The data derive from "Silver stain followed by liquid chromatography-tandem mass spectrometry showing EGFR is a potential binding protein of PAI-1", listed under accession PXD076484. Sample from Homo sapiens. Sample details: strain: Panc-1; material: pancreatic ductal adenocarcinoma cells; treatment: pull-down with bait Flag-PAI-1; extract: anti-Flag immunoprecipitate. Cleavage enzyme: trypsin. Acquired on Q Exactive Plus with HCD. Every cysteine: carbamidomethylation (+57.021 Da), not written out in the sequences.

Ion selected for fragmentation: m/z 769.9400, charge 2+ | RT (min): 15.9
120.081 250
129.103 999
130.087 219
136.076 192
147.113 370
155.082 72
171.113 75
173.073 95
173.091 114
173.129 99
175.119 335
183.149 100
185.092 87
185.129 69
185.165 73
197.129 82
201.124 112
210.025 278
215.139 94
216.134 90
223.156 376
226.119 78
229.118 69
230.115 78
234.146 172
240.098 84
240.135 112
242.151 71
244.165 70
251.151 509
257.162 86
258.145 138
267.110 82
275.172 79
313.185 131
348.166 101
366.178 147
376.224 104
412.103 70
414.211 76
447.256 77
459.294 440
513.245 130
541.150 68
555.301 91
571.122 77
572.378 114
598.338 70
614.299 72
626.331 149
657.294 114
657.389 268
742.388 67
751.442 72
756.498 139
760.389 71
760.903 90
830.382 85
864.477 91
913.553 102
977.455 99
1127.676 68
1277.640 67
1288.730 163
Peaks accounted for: Imm-F = 120.081, y1-H2O = 129.103, y1-NH3 = 130.087, y1 = 147.113, a2 = 223.156, b2 = 251.151, y2-H2O = 257.162, y2-NH3 = 258.145, y2 = 275.172, b3-H2O = 348.166, b3 = 366.178, y3 = 376.224, y4 = 447.256, b4 = 513.245, a5 = 598.338, b5 = 626.331, y6 = 657.389, b7-H2O = 864.477, y8 = 913.553, y11 = 1288.730
Proposed peptide: HLDFLKQPLATQK, 99%
Molecular formula: C71H115N19O19; Precursor error: +2.5 ppm; Bond coverage: 9 of 12; Neutral mass: 1537.865 Da; Order not shown by the fragments: H1-L2, K6-Q7, P8-L9